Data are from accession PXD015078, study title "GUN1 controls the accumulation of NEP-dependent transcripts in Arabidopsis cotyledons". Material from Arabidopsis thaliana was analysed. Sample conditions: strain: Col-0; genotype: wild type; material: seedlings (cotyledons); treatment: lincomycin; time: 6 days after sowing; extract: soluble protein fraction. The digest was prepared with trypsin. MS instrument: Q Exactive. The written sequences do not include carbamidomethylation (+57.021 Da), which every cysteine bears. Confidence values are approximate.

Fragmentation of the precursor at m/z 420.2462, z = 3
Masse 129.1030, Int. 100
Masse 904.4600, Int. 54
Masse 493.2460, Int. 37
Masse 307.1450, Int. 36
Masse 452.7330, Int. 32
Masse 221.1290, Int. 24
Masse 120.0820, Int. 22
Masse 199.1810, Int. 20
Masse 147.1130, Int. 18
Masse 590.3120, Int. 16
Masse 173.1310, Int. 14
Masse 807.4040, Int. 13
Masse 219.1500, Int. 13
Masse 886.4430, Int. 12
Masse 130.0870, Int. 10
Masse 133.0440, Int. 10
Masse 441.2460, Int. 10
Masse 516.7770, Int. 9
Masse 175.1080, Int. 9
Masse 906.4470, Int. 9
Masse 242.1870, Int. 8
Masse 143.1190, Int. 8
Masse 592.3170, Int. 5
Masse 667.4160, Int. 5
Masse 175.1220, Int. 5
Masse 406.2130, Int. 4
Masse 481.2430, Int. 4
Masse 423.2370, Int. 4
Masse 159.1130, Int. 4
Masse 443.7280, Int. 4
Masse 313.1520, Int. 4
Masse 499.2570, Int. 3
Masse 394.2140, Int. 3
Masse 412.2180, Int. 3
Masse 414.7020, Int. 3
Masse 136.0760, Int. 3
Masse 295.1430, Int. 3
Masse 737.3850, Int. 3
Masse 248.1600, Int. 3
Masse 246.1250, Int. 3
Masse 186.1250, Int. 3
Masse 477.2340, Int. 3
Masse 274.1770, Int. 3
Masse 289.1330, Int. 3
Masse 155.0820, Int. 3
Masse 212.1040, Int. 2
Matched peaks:
- 129.1030: y1-H2O
- 904.4600: y9
- 493.2460: y4
- 307.1450: y2
- 452.7330: y9²⁺
- 199.1810: a2
- 147.1130: y1
- 807.4040: y8
- 886.4430: y9-H2O
- 130.0870: y1-NH3
- 133.0440: imm(C(cam))
- 516.7770: y10²⁺
- 242.1870: int LK
- 592.3170: y5
- 667.4160: b7
- 406.2130: y3
- 443.7280: y9-H2O²⁺
- 313.1520: int PGGT
- 412.2180: int PGGTV
- 289.1330: y2-H2O
- 155.0820: int PG
- 212.1040: int PGG
What it could be:
- ILKPGGTVSVCK | 99%
Mods: only the fixed ones; Molecular formula: C55H99N15O16S; Mass error: +4.2 ppm; From protein: Anamorsin homolog (At5g18400, Q8L7Z3); Protein positions: 84-95; Taxon: Arabidopsis thaliana; Residues the ladder does not order: G5-T7